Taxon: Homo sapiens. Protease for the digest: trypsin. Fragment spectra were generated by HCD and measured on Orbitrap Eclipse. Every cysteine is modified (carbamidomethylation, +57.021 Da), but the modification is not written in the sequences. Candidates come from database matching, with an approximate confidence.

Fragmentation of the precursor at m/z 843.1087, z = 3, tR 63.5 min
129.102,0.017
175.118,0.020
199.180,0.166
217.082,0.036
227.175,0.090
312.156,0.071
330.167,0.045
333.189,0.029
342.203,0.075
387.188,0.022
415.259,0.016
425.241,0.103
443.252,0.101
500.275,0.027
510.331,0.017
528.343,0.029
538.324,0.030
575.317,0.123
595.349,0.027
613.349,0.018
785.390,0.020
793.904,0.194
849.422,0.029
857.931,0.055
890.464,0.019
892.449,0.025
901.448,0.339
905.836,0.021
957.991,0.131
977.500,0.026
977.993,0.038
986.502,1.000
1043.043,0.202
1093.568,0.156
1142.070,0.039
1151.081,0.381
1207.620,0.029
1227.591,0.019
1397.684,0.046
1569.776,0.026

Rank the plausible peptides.
LLDTIGISQPQWRELSDLESAR
Posterior probability: 0.99
Runners-up: none close

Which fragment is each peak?
175.118  y1
199.180  a2
217.082  int(DT)
227.175  b2
312.156  int(LDT-18)
330.167  int(LDT)
333.189  y3
342.203  b3
387.188  int(DTIG)
415.259  a4
425.241  b4-18
443.252  b4
538.324  b5-18
575.317  y5
595.349  b6-18
785.390  y13-17^2+
793.904  y13^2+
849.422  y14-17^2+
857.931  y14^2+
890.464  y8
892.449  y15-18^2+
901.448  y15^2+
957.991  y16^2+
977.500  y17-18^2+
977.993  y17-17^2+
986.502  y17^2+
1043.043  y18^2+
1093.568  y19^2+
1142.070  y20-18^2+
1151.081  y20^2+
1207.620  y21^2+
1569.776  y13-17

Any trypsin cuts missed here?
1, namely after R13.

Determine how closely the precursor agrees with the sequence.
Calculated m/z 843.1099 implies an error of -1.4 ppm.

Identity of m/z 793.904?
Peak m/z 793.904 -> y13^2+: the last 13 residues (PQWRELSDLESAR), charge 2+.

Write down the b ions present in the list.
b2, b3 and b4.